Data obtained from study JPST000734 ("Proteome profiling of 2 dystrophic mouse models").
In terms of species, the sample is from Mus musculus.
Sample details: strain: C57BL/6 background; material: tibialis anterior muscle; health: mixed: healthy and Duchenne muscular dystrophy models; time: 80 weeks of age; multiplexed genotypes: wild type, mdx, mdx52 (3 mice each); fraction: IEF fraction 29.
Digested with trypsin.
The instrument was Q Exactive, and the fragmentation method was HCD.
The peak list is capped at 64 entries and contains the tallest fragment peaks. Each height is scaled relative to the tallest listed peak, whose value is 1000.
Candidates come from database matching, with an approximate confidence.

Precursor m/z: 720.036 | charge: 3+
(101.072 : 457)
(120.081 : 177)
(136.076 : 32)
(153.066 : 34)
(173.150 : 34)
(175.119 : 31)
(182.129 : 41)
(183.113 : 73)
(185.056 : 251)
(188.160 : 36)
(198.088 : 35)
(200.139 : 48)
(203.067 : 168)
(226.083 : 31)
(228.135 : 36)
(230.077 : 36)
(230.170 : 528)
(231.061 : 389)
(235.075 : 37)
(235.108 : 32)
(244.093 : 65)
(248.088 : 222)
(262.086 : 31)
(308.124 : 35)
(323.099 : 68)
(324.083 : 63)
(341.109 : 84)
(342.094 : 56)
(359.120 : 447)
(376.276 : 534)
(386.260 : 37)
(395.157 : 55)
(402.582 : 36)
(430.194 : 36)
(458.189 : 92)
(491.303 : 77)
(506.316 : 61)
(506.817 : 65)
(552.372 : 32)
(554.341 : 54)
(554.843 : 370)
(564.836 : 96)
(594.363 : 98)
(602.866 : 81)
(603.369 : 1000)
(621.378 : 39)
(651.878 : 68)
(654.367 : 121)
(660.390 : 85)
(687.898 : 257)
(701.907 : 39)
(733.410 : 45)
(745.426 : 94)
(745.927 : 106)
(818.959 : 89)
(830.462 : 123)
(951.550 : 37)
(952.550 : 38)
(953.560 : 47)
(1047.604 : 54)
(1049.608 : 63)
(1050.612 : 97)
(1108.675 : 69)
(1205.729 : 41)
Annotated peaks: [(101.072, "immonium Q"), (120.081, "immonium F"), (136.076, "immonium Y"), (200.139, "int. QV-CO"), (203.067, "a2"), (228.135, "int. QV"), (230.170, "whole tag"), (231.061, "b2"), (235.075, "int. SM(ox)"), (235.108, "int. FS"), (244.093, "int. DQ"), (262.086, "int. M(ox)N"), (341.109, "b3-H2O"), (342.094, "b3-NH3"), (359.120, "b3"), (376.276, "y1"), (430.194, "a4"), (458.189, "b4"), (491.303, "y2"), (506.316, "y4^2+"), (506.817, "y4^2+ iso1"), (552.372, "int. PPK(tmt)"), (554.843, "y5^2+"), (594.363, "y6-H2O^2+"), (603.369, "y6^2+"), (651.878, "y7-NH3^2+"), (654.367, "y3"), (660.390, "y7^2+"), (733.410, "int. PK(tmt)YD"), (830.462, "int. PPK(tmt)YD"), (1108.675, "y5"), (1205.729, "y6")]
Call: DDQVFSM(ox)NPPK(tmt)YDK(tmt)
Estimated probability: 99%
Monoisotopic mass: 2157.0818 Da | Matched intensity: 70% | Backbone bonds with an ion: 10 of 13 | Protein: Myosin-4 (Myh4, Q5SX39) | Location: 74-87 | Protein's organism: Mus musculus | Residues the ladder does not order: F5-M7